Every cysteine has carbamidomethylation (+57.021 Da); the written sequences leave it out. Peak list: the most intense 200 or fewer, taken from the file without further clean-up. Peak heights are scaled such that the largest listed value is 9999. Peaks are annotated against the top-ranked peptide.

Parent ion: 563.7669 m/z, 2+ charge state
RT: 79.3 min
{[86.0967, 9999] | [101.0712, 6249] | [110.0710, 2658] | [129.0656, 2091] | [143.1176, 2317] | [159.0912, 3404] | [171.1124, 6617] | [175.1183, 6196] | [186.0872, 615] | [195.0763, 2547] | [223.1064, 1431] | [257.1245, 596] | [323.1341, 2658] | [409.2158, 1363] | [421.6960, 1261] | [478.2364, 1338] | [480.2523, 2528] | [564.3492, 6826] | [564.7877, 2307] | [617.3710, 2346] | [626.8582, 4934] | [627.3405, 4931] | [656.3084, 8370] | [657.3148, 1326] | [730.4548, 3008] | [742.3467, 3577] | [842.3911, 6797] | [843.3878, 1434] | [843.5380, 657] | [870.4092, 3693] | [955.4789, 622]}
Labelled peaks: a(2) (101.0712), b(2) (129.0656), y(1) (175.1183), b(3) (257.1245), y(3) (409.2158), y(4) (480.2523), y(6) (742.3467), y(7) (870.4092)
Assignment: AGQQDFAAYR, secure, 99%
Modified residues: none
Chemical formula: C49H71N15O16
Calculated monoisotopic mass: 1125.5203 Da
Share of listed intensity explained: 25%
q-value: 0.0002
From protein: Periplasmic chaperone PpiD (PP_2304, Q88KI6)
Protein's organism: Pseudomonas putida
Precursor neutral mass: 1125.519 Da

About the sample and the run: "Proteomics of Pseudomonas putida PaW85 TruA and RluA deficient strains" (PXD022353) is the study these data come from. Origin (species): Pseudomonas putida KT2440. Recorded for this sample: strain: PaW85 (KT2440 isogenic); material: whole cells; genotype: rluA deletion; medium: M9 glucose + casamino acids; time: mid-log phase. Protein cleavage by trypsin. Instrument = LTQ Orbitrap XL.